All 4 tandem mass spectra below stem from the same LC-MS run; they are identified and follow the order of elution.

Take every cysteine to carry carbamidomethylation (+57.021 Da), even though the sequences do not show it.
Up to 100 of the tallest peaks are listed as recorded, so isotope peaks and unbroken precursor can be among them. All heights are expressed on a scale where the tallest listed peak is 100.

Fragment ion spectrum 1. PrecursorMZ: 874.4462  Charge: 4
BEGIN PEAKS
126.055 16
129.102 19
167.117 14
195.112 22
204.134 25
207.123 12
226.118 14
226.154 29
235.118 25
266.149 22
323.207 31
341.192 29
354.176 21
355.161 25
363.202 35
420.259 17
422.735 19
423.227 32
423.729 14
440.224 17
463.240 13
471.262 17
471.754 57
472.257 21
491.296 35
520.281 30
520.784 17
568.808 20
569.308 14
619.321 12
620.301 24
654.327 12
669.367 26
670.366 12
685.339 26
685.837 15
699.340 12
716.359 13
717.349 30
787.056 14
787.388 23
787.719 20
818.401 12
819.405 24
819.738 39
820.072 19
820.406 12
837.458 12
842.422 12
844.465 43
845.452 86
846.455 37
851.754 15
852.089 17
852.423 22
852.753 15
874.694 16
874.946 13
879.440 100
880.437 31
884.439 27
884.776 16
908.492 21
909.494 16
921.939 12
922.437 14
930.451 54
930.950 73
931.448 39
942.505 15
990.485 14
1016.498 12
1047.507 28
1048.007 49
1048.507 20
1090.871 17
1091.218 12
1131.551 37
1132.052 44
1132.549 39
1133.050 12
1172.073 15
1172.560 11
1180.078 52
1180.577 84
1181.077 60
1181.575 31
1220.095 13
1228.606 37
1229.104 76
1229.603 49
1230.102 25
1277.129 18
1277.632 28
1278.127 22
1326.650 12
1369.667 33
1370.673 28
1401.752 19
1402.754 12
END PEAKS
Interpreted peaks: y2 +GK at 204.134, y3 +H at 341.192, y6 +NQA at 654.327, y8 +PQ at 879.440, y8^2+ at 440.224, y9 +H at 1016.498, y12 +PQQ at 1369.667, y12^2+ at 685.339, y16^2+ at 930.451, y18^2+ +PH at 1047.507, y20^2+ +PA at 1131.551, y21^2+ +P at 1180.078, y21^3+ at 787.056, y22^2+ +P at 1228.606, y22^3+ at 819.405, y23^2+ +P at 1277.129, y23^3+ at 851.754, y31^4+ at 842.422, b2 +KP at 226.154, b3 +P at 323.207, b4 +P at 420.259, b5 +A at 491.296, b8 +PQQ(+0.98) at 845.452, b8^2+ at 423.227, b9 +P at 942.505, b9^2+ at 471.754, b10^2+ +P at 520.281, b11^2+ +P at 568.808, b14 +PPA at 1401.752, y1-H2O at 129.102, y16-NH3^2+ at 921.939, y22-NH3^2+ at 1220.095, b9-NH3^2+ at 463.240, PP-CO internal at 167.117, PP internal at 195.112, PH-CO internal at 207.123, PQ internal at 226.118, PH internal at 235.118, PPA internal at 266.149, PQQ internal at 354.176, PQQ(+0.98) internal at 355.161, PPPA internal at 363.202, PPAPQQ(+0.98) internal at 620.301, b8^2+ 13C at 423.729, b9^2+ 13C at 472.257, b10^2+ 13C at 520.784, b11^2+ 13C at 569.308, y12^2+ 13C at 685.837, y21^3+ 13C at 787.388, y21^3+ 13C2 at 787.719, y22^3+ 13C at 819.738, y22^3+ 13C2 at 820.072, y22^3+ 13C3 at 820.406, b8 13C at 846.455, y23^3+ 13C at 852.089, y23^3+ 13C2 at 852.423, y23^3+ 13C3 at 852.753, y8 13C at 880.437, y16-NH3^2+ 13C at 922.437, y16^2+ 13C at 930.950, y16^2+ 13C2 at 931.448, y18^2+ 13C at 1048.007, y18^2+ 13C2 at 1048.507, y20^2+ 13C at 1132.052, y20^2+ 13C2 at 1132.549, y20^2+ 13C3 at 1133.050, y21^2+ 13C at 1180.577, y21^2+ 13C2 at 1181.077, y21^2+ 13C3 at 1181.575, y22^2+ 13C at 1229.104, y22^2+ 13C2 at 1229.603, y22^2+ 13C3 at 1230.102, y23^2+ 13C at 1277.632, y23^2+ 13C2 at 1278.127, y12 13C at 1370.673, b14 13C at 1402.754
First choice: KPPPAPQQ(+0.98)PPPPPAPHPQQHPQQHPQNQAHGK, probability 95%; KPPPAPQ(+0.98)QPPPPPAPHPQQHPQQHPQNQAHGK, probability 5%
The site of the modification is ambiguous.
Calculated monoisotopic mass: 3493.7504 Da; Precursor error: +1.5 ppm; Share of listed intensity explained: 84%; Source protein: Cytoskeleton-associated protein 4 (CKAP4, Q07065); Protein's organism: Homo sapiens; Observed mass: 3493.756 Da

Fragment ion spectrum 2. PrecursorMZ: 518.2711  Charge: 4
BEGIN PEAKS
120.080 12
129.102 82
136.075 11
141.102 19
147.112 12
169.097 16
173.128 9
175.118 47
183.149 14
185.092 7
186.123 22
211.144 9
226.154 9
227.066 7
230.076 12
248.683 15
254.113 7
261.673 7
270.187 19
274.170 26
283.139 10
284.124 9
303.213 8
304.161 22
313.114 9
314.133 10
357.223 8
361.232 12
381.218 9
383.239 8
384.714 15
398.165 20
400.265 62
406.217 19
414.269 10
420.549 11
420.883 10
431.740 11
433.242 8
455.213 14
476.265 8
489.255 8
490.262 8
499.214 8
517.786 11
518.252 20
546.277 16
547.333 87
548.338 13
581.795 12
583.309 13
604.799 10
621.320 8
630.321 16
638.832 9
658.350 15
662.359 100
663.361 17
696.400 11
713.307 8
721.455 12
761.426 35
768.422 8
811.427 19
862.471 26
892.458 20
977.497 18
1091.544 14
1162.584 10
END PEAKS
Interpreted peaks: y1 +R at 175.118, y2 +K at 303.213, y3 +P at 400.265, y4 +F at 547.333, y4^2+ at 274.170, y5 +D at 662.359, y6 +V at 761.426, y6^2+ at 381.218, y7 +T at 862.471, y7^2+ at 431.740, y8 +D at 977.497, y8^2+ at 489.255, y9 +N at 1091.544, y9^2+ at 546.277, y10 +A at 1162.584, y10^2+ at 581.795, y11^2+ +P at 630.321, y11^3+ at 420.549, b3 +(+43.01)-GKK at 357.223, b6 +PIE at 696.400, b7 +D at 811.427, b7^2+ at 406.217, b9^2+ +PA at 490.262, b11^2+ +ND at 604.799, y3-NH3 at 383.239, y11-H2O^2+ at 621.320, PA-CO internal at 141.102, PA internal at 169.097, PI-CO internal at 183.149, PI internal at 211.144, KP internal at 226.154, ND internal at 230.076, PAN internal at 283.139, DPA internal at 284.124, DPAN internal at 398.165, PIED internal at 455.213, PANDT internal at 499.214, imm F at 120.080, y11^3+ 13C at 420.883, y4 13C at 548.338, y5 13C at 663.361
First choice: (+43.01)-GKKPIEDPANDTVDFPKR, probability 99%
Calculated monoisotopic mass: 2069.0542 Da; Precursor error: +0.5 ppm; Share of listed intensity explained: 66%; Source protein: Catenin delta-1 (CTNND1, O60716); Protein's organism: Homo sapiens; Observed mass: 2069.055 Da

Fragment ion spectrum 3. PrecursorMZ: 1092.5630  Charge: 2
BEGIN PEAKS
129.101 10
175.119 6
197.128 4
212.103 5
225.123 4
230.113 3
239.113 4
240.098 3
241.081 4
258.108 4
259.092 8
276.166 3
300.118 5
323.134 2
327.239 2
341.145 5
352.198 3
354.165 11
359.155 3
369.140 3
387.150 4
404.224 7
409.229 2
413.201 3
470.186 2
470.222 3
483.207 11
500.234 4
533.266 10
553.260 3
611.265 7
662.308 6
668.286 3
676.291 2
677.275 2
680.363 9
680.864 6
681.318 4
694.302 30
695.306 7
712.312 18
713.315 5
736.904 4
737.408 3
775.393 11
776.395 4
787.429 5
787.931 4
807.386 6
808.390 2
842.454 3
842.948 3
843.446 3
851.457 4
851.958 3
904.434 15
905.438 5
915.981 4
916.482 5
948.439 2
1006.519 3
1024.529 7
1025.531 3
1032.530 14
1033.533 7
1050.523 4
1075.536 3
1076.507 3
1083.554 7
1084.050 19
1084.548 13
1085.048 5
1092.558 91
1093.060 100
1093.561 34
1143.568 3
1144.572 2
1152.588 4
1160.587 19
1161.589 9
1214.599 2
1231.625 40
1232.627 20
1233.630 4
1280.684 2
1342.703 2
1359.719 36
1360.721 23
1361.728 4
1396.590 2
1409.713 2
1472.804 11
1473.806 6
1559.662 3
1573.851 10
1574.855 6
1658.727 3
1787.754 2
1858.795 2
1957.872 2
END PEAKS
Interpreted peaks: y1 +R at 175.119, y2 +T at 276.166, y3 +Q at 404.224, y4 +E at 533.266, y5 +E at 662.308, y6 +L at 775.393, y7 +E at 904.434, y8 +K at 1032.530, y9 +Q at 1160.587, y10 +A at 1231.625, y11 +K at 1359.719, y11^2+ at 680.363, y12 +I at 1472.804, y12^2+ at 736.904, y13 +T at 1573.851, y13^2+ at 787.429, y14^2+ +Q at 851.457, y15^2+ +E at 915.981, b2 +(-17.03)-QI at 225.123, b3 +E at 354.165, b4 +E at 483.207, b5 +Q at 611.265, b6 +T at 712.312, b9 +IKA at 1024.529, b10 +Q at 1152.588, b11 +K at 1280.684, b12 +E at 1409.713, y9-NH3 at 1143.568, y10-NH3 at 1214.599, y11-NH3 at 1342.703, y14-H2O^2+ at 842.454, y14-NH3^2+ at 842.948, b6-H2O at 694.302, b7-H2O at 807.386, b9-H2O at 1006.519, a2 at 197.128, parent-H2O^2+ at 1083.554, parent-NH3^2+ at 1084.050, parent^2+ at 1092.558, QT-H2O internal at 212.103, QT internal at 230.113, EQ-H2O internal at 240.098, EE-H2O internal at 241.081, EQ internal at 258.108, EE internal at 259.092, EQT-H2O internal at 341.145, EQT internal at 359.155, EEQ-H2O internal at 369.140, EEQ internal at 387.150, IEEQ internal at 500.234, y11^2+ 13C at 680.864, b6-H2O 13C at 695.306, b6 13C at 713.315, y12^2+ 13C at 737.408, y6 13C at 776.395, y13^2+ 13C at 787.931, b7-H2O 13C at 808.390, y14-NH3^2+ 13C at 843.446, y14^2+ 13C at 851.958, y7 13C at 905.438, y15^2+ 13C at 916.482, b9 13C at 1025.531, y8 13C at 1033.533, parent-NH3^2+ 13C at 1084.548, parent-NH3^2+ 13C2 at 1085.048, parent^2+ 13C at 1093.060, parent^2+ 13C2 at 1093.561, y9-NH3 13C at 1144.572, y9 13C at 1161.589, y10 13C at 1232.627, y10 13C2 at 1233.630, y11 13C at 1360.721, y11 13C2 at 1361.728, y12 13C at 1473.806, y13 13C at 1574.855
First choice: (-17.03)-QIEEQTIKAQKELEEQTR, probability 99%
Calculated monoisotopic mass: 2183.1070 Da; Precursor error: +2.0 ppm; Share of listed intensity explained: 91%; Source protein: Radixin (RDX, P35241); Protein's organism: Homo sapiens; Observed mass: 2183.111 Da

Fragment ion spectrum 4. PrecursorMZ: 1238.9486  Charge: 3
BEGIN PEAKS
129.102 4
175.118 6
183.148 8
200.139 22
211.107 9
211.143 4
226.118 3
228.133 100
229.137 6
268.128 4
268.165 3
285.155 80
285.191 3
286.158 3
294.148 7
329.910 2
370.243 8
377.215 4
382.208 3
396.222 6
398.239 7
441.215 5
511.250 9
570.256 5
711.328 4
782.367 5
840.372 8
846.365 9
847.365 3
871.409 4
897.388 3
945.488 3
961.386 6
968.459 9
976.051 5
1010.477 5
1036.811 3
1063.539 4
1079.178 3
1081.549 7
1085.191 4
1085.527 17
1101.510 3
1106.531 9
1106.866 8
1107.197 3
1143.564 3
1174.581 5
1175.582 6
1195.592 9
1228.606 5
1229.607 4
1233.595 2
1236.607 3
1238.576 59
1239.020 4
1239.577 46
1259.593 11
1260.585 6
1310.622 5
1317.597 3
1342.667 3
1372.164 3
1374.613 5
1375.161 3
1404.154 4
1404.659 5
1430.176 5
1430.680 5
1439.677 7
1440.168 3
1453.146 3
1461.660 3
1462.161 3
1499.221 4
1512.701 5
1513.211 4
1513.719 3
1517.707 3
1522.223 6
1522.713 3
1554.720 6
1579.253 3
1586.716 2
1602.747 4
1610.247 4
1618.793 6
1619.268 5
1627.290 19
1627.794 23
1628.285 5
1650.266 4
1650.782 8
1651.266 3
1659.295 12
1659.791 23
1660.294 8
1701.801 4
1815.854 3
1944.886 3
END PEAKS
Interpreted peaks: y2 +M(+15.99)K at 294.148, y3 +F at 441.215, y4 +E at 570.256, y6 +FE at 846.365, y7 +D at 961.386, y10 +GKL at 1259.593, y11 +D at 1374.613, y24^2+ at 1404.154, y29^2+ at 1659.295, b2 +NL at 228.133, b3 +G at 285.155, b4 +I at 398.239, b23^2+ at 1228.606, y1-H2O at 129.102, y3-CH4SO at 377.215, y6-CH4SO at 782.367, y8-CH4SO at 1010.477, y10-CH4SO at 1195.592, y11-CH4SO at 1310.622, y24-CH4SO^2+ at 1372.164, y29-CH4SO^2+ at 1627.290, y29-H2O^2+ at 1650.266, b2-NH3 at 211.107, b3-NH3 at 268.128, a2 at 200.139, a4 at 370.243, IP-CO internal at 183.148, IP internal at 211.143, GIP internal at 268.165, PLGQ internal at 396.222, PLGQD internal at 511.250, b2 13C at 229.137, b3 13C at 286.158, y6 13C at 847.365, y24^2+ 13C at 1404.659, y29-CH4SO^2+ 13C at 1627.794, y29-CH4SO^2+ 13C2 at 1628.285, y29-H2O^2+ 13C at 1650.782, y29^2+ 13C at 1659.791, y29^2+ 13C2 at 1660.294
First choice: NLGIPLGQDAEEKIFTTGDVNKDGKLDFEEFM(+15.99)K, probability 90%
Calculated monoisotopic mass: 3713.8135 Da; Precursor error: +2.8 ppm; Share of listed intensity explained: 57%; Source protein: Mitochondrial adenyl nucleotide antiporter SLC25A24 (SLC25A24, Q6NUK1); Protein's organism: Homo sapiens; Observed mass: 3713.824 Da

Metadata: Sample source (organism): Homo sapiens. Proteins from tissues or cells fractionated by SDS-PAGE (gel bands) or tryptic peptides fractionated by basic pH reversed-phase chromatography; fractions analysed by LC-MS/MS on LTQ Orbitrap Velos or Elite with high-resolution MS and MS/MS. The sample: clinical group: histologically normal; time: fetal; material: testis; extract: basic reversed-phase peptide fractionation; method: basic reversed-phase fractionation, LTQ Orbitrap Elite; fraction: 29. Enzyme: trypsin. Fragment ions were generated by HCD.